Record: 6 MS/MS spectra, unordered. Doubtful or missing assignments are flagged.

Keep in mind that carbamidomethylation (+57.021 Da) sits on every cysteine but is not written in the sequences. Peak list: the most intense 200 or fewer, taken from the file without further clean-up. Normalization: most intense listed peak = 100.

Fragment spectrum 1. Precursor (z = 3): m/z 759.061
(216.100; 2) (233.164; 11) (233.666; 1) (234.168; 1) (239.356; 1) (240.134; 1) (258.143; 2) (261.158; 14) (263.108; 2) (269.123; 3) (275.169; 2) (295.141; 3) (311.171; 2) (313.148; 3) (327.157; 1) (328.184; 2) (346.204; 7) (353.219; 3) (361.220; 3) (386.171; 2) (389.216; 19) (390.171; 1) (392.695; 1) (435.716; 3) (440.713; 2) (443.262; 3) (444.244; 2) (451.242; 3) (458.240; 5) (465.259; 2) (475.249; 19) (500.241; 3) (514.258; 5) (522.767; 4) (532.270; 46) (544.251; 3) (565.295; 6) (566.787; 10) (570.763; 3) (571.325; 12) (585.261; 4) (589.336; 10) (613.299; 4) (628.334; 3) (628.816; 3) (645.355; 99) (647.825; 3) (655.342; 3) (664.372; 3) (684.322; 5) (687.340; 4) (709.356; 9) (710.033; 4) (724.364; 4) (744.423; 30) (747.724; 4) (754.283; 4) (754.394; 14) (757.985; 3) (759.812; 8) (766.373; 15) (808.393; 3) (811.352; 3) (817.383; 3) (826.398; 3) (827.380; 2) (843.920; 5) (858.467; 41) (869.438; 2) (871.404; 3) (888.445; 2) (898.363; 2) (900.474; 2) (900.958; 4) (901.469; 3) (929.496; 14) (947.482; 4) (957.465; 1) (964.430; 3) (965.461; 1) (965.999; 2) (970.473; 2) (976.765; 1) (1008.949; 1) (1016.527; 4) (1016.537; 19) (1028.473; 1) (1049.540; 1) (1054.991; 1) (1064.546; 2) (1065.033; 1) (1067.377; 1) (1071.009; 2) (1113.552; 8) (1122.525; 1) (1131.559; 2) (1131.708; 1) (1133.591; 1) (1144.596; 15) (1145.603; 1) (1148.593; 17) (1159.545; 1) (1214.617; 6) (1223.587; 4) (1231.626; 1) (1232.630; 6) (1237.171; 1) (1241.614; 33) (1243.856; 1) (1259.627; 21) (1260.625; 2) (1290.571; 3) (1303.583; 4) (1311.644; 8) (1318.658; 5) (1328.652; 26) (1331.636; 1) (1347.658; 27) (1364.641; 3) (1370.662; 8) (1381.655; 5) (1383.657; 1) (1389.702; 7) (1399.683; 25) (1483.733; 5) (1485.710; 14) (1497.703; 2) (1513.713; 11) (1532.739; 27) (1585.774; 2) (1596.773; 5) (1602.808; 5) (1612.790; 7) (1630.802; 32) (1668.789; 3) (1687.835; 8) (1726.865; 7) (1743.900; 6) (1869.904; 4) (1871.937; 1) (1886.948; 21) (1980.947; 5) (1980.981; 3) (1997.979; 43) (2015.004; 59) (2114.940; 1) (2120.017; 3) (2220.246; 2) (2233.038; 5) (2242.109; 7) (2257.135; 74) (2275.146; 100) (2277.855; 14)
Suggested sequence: FIQSLKDDPSQSANVLGEAQK, 99%
Elemental formula: C98H159N27O35
Peaks accounted for: 275.17 y2; 346.20 y3; 475.25 y4; 532.27 y5; 645.36 y6; 744.42 y7; 858.47 y8; 929.50 y9; 465.26 y9++; 1016.54 y10; 1144.60 y11; 1231.63 y12; 843.92 y16++; 900.47 y17++; 1886.95 y18; 2015.00 y19; 1064.55 y20++; 710.03 y20+++; 261.16 b2; 389.22 b3; 589.34 b5; 947.48 b8; 522.77 b9++; 1131.56 b10; 1259.63 b11; 709.36 b13++; 766.37 b14++; 1630.80 b15; 1743.90 b16; 900.96 b17++; 1065.03 b20++; 258.14 y2-NH3; 514.26 y5-H2O; 628.33 y6-NH3; 1214.62 y12-NH3; 1311.64 y13-NH3; 1869.90 y18-NH3; 1997.98 y19-NH3; 458.24 b4-H2O; 571.33 b5-H2O; 1113.55 b10-H2O; 1241.61 b11-H2O; 1328.65 b12-H2O; 1399.68 b13-H2O; 1513.71 b14-H2O; 1612.79 b15-H2O; 1726.87 b16-NH3; 233.16 a2; 361.22 a3; 1602.81 a15; 2275.15 p; 295.14 int PSQ-H2O; 313.15 int PSQ; 444.24 int SLKD; 585.26 int PSQSAN; 234.17 a2 M+1; 1145.60 y11 M+1; 1260.63 b11 M+1

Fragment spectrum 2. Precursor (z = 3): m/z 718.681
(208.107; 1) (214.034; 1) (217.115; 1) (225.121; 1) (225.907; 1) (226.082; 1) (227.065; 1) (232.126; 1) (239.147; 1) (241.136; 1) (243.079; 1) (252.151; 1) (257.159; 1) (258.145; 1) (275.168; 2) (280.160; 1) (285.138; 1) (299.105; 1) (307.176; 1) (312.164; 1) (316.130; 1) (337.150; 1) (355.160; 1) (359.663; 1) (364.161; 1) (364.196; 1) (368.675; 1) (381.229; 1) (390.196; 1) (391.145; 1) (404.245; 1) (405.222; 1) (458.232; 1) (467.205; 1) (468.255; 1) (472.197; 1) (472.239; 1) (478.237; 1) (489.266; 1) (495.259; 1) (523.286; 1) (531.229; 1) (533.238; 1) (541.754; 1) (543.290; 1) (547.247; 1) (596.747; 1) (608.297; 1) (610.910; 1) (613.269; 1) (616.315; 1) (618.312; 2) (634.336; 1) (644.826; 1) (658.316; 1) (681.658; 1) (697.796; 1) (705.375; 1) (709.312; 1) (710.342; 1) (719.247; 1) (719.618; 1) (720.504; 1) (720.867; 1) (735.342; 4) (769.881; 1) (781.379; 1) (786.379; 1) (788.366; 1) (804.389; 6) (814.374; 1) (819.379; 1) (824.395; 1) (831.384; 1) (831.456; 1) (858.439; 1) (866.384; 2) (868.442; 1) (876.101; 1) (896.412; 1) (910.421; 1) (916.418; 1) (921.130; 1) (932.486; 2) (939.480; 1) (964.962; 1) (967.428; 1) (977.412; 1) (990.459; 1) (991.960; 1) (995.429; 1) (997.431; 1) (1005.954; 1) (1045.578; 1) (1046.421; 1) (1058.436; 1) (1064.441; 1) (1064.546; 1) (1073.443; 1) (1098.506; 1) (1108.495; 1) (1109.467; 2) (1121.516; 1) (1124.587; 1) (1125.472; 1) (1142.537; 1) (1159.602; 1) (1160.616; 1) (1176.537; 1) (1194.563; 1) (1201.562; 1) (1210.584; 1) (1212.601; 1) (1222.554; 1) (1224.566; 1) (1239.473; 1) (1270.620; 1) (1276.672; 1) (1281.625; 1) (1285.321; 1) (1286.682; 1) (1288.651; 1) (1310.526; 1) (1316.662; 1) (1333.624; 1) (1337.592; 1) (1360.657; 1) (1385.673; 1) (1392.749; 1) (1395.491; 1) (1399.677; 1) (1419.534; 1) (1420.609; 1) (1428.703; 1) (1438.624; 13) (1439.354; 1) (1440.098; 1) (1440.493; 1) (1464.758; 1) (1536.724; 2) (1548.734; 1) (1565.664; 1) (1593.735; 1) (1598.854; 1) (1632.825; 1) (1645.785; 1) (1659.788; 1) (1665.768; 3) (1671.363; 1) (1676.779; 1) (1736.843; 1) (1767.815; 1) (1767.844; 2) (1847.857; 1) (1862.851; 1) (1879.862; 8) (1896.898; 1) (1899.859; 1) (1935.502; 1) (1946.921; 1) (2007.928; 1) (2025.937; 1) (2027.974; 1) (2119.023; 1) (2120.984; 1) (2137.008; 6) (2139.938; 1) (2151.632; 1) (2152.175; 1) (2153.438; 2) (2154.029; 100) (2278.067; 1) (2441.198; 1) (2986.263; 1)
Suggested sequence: QPVGNQE(-h2o)MENLKWEVDQK, 40% or QPVGNQEME(-h2o)NLKWEVDQK, 35% or other, 25%
Peaks accounted for for the leading candidate: 275.17 y2; 390.20 y3; 489.27 y4; 618.31 y5; 804.39 y6; 932.49 y7; 523.29 y8++; 1159.60 y9; 1288.65 y10; 644.83 y10++; 710.34 y11++; 964.96 y16++; 735.34 b7; 866.38 b8; 995.43 b9; 1109.47 b10; 1222.55 b11; 1536.72 b13; 1665.77 b14; 1879.86 b16; 2007.93 b17; 257.16 y2-H2O; 258.15 y2-NH3; 472.24 y4-NH3; 786.38 y6-H2O; 458.23 y7-NH3++; 208.11 b2-H2O; 307.18 b3-H2O; 364.20 b4-H2O; 478.24 b5-H2O; 977.41 b9-H2O; 1333.62 b12-NH3; 1862.85 b16-NH3; 967.43 a9; 1194.56 a11; 2154.03 p; 543.29 int KWEV

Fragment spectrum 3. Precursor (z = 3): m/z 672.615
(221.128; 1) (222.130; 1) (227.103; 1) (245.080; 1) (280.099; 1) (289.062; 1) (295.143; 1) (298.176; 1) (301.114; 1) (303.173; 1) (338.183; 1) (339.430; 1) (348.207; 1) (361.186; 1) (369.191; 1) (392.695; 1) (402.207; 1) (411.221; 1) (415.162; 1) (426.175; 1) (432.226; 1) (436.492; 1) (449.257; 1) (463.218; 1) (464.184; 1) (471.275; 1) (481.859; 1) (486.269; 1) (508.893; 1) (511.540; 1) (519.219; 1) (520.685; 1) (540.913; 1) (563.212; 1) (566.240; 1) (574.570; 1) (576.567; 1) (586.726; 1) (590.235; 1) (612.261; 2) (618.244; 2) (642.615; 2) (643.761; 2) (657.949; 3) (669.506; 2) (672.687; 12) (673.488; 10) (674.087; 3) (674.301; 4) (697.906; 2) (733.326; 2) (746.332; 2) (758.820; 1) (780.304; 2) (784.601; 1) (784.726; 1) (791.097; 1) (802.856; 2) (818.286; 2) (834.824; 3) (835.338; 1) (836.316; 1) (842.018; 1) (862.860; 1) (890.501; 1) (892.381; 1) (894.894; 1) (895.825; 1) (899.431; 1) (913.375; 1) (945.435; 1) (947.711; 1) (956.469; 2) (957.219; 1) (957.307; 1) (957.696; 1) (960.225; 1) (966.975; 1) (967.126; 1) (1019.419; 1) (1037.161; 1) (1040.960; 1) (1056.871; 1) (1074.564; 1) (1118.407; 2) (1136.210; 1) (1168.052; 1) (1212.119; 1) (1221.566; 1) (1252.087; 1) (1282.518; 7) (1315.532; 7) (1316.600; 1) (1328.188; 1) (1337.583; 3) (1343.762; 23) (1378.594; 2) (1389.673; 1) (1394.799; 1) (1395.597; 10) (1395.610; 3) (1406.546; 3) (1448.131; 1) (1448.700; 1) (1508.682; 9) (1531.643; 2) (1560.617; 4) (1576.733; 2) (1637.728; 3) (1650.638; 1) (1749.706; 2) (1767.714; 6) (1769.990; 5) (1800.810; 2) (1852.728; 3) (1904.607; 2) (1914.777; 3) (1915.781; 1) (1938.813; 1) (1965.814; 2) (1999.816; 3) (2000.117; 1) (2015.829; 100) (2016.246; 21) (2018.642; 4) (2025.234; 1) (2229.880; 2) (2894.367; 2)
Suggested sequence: TFVDFFSQCLHEEYR with a calcium ion in place of two protons (+37.947 Da) (unlocalised), 40% or other, 60%
Peaks accounted for: 338.18 y2; 586.73 y8++; 1406.55 y10; 834.82 y12++; 1767.71 y13; 1914.78 y14; 463.22 b4; 1650.64 y12-H2O; 1749.71 y13-H2O; 221.13 a2; 2015.83 p; 1915.78 y14 M+1

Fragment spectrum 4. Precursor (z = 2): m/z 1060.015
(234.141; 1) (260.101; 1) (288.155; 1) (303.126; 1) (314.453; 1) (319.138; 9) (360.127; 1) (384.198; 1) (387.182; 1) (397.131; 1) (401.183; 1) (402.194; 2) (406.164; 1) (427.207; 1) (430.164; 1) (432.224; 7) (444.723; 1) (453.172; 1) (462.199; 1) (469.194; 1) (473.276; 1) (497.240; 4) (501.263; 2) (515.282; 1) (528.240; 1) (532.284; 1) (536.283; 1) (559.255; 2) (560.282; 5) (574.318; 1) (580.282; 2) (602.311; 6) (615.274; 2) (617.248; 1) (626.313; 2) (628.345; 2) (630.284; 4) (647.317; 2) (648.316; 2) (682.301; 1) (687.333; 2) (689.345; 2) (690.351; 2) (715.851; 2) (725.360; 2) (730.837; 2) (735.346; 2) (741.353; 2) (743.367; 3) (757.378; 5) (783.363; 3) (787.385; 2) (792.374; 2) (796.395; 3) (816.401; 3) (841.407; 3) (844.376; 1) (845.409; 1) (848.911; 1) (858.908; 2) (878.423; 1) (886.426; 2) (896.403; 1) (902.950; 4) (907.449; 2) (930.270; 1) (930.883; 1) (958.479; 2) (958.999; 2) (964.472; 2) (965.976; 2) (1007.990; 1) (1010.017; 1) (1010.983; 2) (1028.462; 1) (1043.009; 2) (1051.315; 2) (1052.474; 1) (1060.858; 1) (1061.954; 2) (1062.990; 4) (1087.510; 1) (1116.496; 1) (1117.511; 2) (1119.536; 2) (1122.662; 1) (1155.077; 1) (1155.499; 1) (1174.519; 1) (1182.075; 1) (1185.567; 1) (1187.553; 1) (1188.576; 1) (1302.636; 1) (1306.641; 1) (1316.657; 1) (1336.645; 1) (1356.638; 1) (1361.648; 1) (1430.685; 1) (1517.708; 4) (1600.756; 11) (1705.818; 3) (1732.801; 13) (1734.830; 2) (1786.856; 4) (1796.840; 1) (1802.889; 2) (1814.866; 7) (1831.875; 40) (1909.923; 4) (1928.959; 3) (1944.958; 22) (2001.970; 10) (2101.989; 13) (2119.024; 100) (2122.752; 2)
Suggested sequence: NGFIQSLKDDPSQSANVLGE, 60% or other, 40%
Peaks accounted for: 602.31 y6; 689.35 y7; 1116.50 y11; 319.14 b3; 432.22 b4; 560.28 b5; 647.32 b6; 1302.64 b12; 1430.69 b13; 715.85 b13++; 1517.71 b14; 886.43 y9-H2O; 965.98 y18-NH3++; 630.28 b6-NH3; 743.37 b7-NH3; 532.28 a5; 2119.02 p

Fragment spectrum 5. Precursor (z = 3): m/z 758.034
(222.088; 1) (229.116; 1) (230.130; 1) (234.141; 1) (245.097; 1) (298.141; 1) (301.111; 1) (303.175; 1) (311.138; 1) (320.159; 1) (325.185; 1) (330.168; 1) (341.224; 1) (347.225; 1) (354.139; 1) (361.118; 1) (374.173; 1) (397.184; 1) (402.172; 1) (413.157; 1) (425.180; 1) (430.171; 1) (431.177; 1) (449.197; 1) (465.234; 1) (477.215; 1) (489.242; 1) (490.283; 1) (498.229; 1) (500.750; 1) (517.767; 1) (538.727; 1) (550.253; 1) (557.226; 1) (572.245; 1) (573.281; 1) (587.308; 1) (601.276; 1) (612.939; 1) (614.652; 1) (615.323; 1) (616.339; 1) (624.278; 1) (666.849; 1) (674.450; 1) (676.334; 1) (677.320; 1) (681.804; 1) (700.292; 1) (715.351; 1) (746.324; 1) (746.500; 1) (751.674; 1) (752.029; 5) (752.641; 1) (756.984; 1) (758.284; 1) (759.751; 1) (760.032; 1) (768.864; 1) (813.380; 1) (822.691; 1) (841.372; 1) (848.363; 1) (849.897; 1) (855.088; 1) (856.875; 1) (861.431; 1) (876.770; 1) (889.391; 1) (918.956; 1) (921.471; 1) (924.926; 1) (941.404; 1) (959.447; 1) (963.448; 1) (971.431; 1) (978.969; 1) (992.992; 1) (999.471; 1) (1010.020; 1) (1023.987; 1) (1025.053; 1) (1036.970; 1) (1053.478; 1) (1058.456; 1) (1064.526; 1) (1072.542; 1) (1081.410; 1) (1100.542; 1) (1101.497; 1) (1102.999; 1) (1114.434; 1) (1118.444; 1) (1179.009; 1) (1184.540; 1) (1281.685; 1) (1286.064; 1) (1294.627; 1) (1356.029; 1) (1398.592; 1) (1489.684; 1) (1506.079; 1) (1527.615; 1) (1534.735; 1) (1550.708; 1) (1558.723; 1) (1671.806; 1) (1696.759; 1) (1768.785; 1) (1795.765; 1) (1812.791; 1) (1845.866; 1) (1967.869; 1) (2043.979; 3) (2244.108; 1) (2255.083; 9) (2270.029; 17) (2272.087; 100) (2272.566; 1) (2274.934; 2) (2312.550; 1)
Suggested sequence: EVSDGIIAPGYEEEALTILSK with a calcium ion in place of two protons (+37.947 Da) (unlocalised), 40% or other, 60%
Peaks accounted for: 234.14 y2; 347.23 y3; 674.45 y6; 1558.72 y14; 1671.81 y15; 921.47 y17++; 978.97 y18++; 2043.98 y19; 229.12 b2; 431.18 b4; 601.28 b6; 1398.59 b13; 1527.62 b14; 1812.79 b17; 298.14 b3-H2O; 752.03 p-H2O+++; 2272.09 p

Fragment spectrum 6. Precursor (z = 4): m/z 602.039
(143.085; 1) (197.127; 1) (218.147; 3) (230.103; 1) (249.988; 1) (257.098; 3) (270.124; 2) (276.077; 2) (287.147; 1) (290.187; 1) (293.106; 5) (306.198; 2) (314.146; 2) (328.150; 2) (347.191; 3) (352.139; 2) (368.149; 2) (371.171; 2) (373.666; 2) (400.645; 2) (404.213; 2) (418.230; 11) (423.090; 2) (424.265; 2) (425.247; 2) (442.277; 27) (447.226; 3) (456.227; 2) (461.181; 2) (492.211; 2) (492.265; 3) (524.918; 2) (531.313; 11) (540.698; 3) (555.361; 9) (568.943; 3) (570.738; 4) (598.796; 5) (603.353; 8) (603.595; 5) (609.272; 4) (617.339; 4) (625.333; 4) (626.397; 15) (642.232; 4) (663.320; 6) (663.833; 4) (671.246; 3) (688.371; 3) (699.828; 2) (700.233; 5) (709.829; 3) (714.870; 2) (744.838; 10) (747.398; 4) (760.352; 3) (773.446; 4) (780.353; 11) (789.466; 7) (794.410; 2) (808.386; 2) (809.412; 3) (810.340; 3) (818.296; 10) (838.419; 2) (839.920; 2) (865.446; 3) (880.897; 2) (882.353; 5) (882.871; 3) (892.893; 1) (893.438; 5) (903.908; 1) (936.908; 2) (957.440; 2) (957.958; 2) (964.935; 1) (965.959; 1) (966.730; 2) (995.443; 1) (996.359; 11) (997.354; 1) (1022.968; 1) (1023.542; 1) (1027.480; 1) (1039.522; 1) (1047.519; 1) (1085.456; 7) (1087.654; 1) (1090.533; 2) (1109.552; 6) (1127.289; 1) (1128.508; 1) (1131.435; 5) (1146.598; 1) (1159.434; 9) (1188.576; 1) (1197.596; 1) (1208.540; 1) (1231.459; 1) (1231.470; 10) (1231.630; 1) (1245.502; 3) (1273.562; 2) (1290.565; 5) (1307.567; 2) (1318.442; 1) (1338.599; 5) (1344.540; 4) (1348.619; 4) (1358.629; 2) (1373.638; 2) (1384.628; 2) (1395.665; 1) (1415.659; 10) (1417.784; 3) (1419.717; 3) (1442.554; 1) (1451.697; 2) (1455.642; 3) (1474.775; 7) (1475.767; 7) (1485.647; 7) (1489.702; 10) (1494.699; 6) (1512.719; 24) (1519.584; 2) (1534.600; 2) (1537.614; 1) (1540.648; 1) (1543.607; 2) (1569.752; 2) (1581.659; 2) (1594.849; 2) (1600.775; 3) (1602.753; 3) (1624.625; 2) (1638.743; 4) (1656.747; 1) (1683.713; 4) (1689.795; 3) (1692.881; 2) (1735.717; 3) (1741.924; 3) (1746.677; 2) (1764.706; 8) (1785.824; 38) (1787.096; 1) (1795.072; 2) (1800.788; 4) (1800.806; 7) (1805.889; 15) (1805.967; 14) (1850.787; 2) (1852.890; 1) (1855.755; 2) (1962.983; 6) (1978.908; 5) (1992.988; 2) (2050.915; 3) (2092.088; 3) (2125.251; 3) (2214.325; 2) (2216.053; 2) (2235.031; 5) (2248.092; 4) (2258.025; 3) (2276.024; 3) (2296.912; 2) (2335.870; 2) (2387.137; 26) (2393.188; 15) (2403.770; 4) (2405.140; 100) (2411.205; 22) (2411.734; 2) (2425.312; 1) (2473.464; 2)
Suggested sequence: unassigned

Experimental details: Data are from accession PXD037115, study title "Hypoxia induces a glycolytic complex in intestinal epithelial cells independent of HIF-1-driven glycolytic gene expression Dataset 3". This sample is of Homo sapiens origin. Digestion enzyme: trypsin. Instrument used: Q Exactive. Charge deconvolution was applied to those fragments whose charge was readable.